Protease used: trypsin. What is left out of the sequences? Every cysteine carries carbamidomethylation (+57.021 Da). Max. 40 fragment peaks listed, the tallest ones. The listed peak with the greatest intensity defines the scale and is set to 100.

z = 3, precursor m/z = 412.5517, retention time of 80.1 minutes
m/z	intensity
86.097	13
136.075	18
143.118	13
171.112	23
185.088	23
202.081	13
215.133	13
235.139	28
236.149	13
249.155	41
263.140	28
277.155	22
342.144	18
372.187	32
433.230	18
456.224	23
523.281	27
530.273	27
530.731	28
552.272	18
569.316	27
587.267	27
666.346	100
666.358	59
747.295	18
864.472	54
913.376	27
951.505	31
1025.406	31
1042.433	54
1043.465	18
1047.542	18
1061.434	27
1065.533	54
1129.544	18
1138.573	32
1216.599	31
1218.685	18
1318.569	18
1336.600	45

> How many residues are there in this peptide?
It has 12 residues.

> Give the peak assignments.
456.224 -> y4 | 569.316 -> y5 +I | 666.358 -> y6 +P | 864.472 -> y8 +PT | 951.505 -> y9 +S | 1065.533 -> y10 +N | 171.112 -> b2 +VA | 372.187 -> b4 +NS | 1047.542 -> y10-H2O | 552.272 -> b6-H2O | 143.118 -> a2 | 86.097 -> imm(L/I)

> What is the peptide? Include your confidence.
VANSPTPIGHDK (prob. 99%)

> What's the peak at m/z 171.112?
m/z 171.112 is b2: the first 2 residues (VA), charge 1+.

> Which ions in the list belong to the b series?
b2 and b4.

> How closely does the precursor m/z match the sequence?
Using the theoretical m/z of 412.5508, one obtains an error of +2.2 ppm.

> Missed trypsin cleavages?
It has none.